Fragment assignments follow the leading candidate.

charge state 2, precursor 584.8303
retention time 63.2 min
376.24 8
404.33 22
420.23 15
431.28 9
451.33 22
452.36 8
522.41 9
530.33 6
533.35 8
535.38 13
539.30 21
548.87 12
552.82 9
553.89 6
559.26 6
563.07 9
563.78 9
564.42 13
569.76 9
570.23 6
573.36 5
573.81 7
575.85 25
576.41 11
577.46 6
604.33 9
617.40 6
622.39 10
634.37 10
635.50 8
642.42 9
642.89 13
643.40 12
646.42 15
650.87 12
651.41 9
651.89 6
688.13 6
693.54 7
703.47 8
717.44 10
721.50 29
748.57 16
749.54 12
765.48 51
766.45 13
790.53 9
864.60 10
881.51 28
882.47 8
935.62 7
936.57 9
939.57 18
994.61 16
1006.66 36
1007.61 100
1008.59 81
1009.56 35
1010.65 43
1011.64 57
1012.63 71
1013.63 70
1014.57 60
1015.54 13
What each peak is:
765.48: y6+
721.50: b4+
881.51: b5+
575.85: precursor-H2O++
404.33: b1+
994.61: b6+
535.38: b2+
766.45: y6+ isotope
634.37: y5+
622.39: b3+
604.33: b3-H2O+
431.28: y3-NH3+
703.47: b4-H2O+
882.47: b5+ isotope
693.54: a4+
617.40: y5-NH3+
530.33: y4-NH3+
Match: [TMTpro]-VMSVC[Carbamidomethyl]LR (firm)
Intensity explained: 22%
Bonds covered: 6 of 6
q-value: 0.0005
Observed mass: 1167.646 Da
Order not shown by the fragments: none

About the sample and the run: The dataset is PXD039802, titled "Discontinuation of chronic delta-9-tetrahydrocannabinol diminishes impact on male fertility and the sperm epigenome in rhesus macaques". Taxon: Macaca mulatta. The sample: run type: fraction series; material: seminal fluid; mixed conditions: pre-THC, moderate THC, heavy THC and post-discontinuation samples plus pooled reference. Digestion protease: trypsin. The mass spectrometer used for acquisition was Orbitrap Fusion. MS2 resolution: low (0.5 m/z tolerance).